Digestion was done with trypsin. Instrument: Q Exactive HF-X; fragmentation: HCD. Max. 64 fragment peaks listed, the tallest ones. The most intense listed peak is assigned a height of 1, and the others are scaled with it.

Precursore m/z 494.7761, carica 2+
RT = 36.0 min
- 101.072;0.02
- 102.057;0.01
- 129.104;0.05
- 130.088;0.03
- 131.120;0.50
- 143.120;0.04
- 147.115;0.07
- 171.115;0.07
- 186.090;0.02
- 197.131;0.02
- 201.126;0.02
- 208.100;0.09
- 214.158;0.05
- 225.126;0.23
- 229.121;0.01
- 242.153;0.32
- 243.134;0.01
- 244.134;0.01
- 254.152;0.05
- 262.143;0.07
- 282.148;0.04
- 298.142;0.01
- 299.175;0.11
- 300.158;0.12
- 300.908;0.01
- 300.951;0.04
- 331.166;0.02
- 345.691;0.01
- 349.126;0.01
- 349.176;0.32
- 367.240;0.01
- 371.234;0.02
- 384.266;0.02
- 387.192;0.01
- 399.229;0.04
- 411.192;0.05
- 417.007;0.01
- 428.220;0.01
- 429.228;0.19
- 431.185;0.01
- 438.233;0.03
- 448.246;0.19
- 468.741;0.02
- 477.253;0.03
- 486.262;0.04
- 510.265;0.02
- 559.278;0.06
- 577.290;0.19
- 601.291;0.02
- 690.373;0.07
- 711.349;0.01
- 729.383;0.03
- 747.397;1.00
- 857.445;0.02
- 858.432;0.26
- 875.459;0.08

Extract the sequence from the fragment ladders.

Precursor m/z = 494.7761, charge = 2+, neutral mass = 987.538 Da.

y-ion ladder, read starting at the C-terminus, from H2O plus a proton (19.018):
y1 147.115: +128.097 = K
y2 262.143: +115.028 = D
y3 349.176: +87.033 = S
y4 448.246: +99.070 = V
y5 577.290: +129.044 = E
y6 690.373: +113.083 = L/I
y7 747.397: +57.024 = G
y8 875.459: +128.062 = Q
The whole peptide (MH+) lies 113.09 above the last y ion, matching L/I

Start at 1.007 (a proton) and follow the b series from the N-terminus:
b2 242.153: +241.146 = a gap that may be L/I + Q (this step gives no order)
b3 299.175: +57.022 = G

The matched peptide is LQGIEVSDK, calculated mass 987.524 Da. The mass differences alone cannot distinguish L from I.

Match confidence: almost certain, 99%
Ion assignments:
747.397	y7
349.176	y3
242.153	b2
858.432	y8-NH3
225.126	b2-NH3
448.246	y4
429.228	y8-H2O++
577.290	y5
300.158	int(GIE)
299.175	b3
875.459	y8
262.143	y2
147.115	y1
171.115	int(GI)
690.373	y6
559.278	y5-H2O
214.158	a2
129.104	y1-H2O
143.120	int(GI-CO)
282.148	b3-NH3
486.262	precursor-NH3++
399.229	int(GIEV)
438.233	y8++
130.088	y1-NH3
729.383	y7-H2O
331.166	y3-H2O
857.445	y8-H2O
186.090	int(QG)
201.126	int(EV-CO)
101.072	immonium Q
244.134	y2-H2O
102.057	immonium E
229.121	int(EV)
428.220	int(QGIE)
345.691	y6++
431.185	int(EVSD)